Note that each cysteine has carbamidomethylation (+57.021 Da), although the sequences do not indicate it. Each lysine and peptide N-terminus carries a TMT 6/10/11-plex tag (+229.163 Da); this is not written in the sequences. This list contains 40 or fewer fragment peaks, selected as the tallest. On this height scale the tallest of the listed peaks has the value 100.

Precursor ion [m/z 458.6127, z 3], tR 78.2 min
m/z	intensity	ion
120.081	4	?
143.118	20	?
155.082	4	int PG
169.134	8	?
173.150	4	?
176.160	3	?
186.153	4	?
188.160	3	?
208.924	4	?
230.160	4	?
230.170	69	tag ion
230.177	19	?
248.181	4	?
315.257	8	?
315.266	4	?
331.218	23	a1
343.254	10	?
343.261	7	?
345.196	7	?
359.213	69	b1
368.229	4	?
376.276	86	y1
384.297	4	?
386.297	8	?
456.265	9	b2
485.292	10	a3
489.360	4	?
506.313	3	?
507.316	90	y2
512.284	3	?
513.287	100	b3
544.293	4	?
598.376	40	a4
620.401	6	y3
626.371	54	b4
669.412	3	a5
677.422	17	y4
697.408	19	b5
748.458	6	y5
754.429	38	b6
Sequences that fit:
* EPGIAGLMK | 99%
Modifications: only the fixed ones
Calculated mass: 1372.8154 Da
Matched intensity: 82%
Backbone bonds with an ion: 8 of 8
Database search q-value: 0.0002
Protein: Thymocyte nuclear protein 1 (THYN1, Q9P016)
Species: Homo sapiens

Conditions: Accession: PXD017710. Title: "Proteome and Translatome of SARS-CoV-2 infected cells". Material from Homo sapiens was analysed. Sample conditions: run type: fraction series; material: cells; fraction: 5. Proteolysis: trypsin. How were the spectra acquired? On Q Exactive HF, using HCD.